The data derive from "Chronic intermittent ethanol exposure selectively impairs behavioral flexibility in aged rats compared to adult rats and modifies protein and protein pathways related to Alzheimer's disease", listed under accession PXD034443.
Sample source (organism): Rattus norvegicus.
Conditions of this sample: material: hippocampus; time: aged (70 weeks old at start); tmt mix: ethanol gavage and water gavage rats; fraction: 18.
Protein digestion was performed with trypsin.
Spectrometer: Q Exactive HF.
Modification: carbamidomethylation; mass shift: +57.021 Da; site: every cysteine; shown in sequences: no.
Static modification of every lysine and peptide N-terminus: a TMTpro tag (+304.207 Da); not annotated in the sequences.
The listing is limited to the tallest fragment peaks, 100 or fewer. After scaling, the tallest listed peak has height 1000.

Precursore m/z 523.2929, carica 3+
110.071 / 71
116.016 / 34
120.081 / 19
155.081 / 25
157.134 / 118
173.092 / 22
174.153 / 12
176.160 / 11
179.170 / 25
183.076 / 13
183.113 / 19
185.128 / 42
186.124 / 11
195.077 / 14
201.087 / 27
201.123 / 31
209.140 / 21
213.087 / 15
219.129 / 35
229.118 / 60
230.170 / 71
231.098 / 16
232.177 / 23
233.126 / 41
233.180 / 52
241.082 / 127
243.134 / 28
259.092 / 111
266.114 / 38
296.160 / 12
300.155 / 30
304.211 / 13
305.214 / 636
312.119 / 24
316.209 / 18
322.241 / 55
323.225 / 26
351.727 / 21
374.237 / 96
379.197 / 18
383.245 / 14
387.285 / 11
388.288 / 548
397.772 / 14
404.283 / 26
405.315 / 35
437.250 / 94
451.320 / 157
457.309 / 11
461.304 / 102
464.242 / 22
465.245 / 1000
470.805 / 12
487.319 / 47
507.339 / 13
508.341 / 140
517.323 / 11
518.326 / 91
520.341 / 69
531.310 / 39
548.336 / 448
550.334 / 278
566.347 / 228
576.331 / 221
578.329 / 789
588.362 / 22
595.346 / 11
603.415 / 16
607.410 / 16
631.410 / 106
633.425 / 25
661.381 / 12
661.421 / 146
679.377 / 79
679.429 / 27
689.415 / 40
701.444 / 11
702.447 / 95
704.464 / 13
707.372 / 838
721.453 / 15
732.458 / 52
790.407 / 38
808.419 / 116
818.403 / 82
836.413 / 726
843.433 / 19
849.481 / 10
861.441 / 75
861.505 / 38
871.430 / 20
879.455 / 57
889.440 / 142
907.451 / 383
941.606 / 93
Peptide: CIEEAID(-18.01)K
Assignment confidence: 90%
Modified residues: dehydration on D7 | Elemental formula: C56[13C]14H116N12[15N]4O21S | Calculated monoisotopic mass: 1566.8573 Da | Intensity explained: 67% | Bonds covered: 7 of 7 | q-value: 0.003 | From protein: Glutamine synthetase (Glul, P09606) | Protein positions: 269-276 | Observed mass: 1566.857 Da
Peak identities:
y(1): 451.320
y(2): 548.336
y(3): 661.421
y(4): 732.458
y(5): 861.505
b(1): 465.245
b(2): 578.329
b(3): 707.372
b(4): 836.413
b(5): 907.451
y(2)-NH3: 531.310
b(4)-H2O: 818.403
b(5)-H2O: 889.440
a(1): 437.250
a(2): 550.334
a(3): 679.377
a(4): 808.419
a(5): 879.455
int. AI-CO: 157.134
int. EA-CO: 173.092
int. EA-H2O: 183.076
int. AI: 185.128
int. EA: 201.087
int. EE-CO: 231.098
int. EE-H2O: 241.082
int. IE: 243.134
int. EE: 259.092
cleaved tag: 305.214